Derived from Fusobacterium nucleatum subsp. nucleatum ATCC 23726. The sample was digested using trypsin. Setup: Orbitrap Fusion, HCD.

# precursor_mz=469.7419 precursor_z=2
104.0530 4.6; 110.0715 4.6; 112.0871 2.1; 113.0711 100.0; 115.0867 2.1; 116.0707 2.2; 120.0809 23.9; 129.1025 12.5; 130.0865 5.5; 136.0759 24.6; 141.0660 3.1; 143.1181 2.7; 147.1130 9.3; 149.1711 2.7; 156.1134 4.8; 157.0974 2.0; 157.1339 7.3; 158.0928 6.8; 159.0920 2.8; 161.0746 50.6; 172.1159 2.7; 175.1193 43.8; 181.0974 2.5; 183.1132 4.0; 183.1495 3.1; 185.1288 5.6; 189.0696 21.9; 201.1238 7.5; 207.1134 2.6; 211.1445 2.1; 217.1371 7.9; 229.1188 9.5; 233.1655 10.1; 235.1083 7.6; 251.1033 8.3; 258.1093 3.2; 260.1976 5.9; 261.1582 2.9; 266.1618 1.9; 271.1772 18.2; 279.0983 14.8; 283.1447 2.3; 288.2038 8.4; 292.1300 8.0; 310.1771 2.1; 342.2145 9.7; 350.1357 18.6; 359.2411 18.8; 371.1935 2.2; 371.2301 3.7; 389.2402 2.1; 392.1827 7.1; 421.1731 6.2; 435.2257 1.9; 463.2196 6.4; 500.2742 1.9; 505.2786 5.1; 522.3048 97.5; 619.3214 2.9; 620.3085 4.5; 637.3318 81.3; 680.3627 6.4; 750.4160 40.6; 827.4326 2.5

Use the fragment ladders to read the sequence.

The precursor, m/z 469.7419 with charge state 2+, has neutral mass 937.469 Da.

Reading from the C-terminal end, the y series starts at water plus a proton (19.018):
y1 175.1193: +156.1015 = R
y2 288.2038: +113.0845 = L/I
y3 359.2411: +71.0373 = A
y4 522.3048: +163.0637 = Y
y5 637.3318: +115.0270 = D
y6 750.4160: +113.0842 = L/I
What remains between the final y ion and the whole peptide (MH+)? 188.06 = a gap, perhaps G + M, or S + T

Result: <gap 188.06>LDYALR, incomplete where a mass is shown. I and L are not distinguished.

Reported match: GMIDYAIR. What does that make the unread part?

188.06: GM, 188.062 by calculation
Total: 937.469 Da calculated, 937.469 Da from the precursor.

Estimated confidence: confident, 99%
Peak labels: 175.1193 (y1), 288.2038 (y2), 359.2411 (y3), 522.3048 (y4), 637.3318 (y5), 750.4160 (y6), 189.0696 (b2), 158.0928 (y1-NH3), 271.1772 (y2-NH3), 342.2145 (y3-NH3), 505.2786 (y4-NH3), 619.3214 (y5-H2O), 620.3085 (y5-NH3), 161.0746 (a2), 157.1339 (AI-CO internal), 185.1288 (AI internal), 201.1238 (ID-CO internal), 207.1134 (YA-CO internal), 229.1188 (ID internal), 235.1083 (YA internal), 251.1033 (DY-CO internal), 279.0983 (DY internal), 350.1357 (DYA internal), 392.1827 (IDY internal), 463.2196 (IDYA internal), 104.0530 (imm M), 112.0871 (imm R-NH3), 136.0759 (imm Y)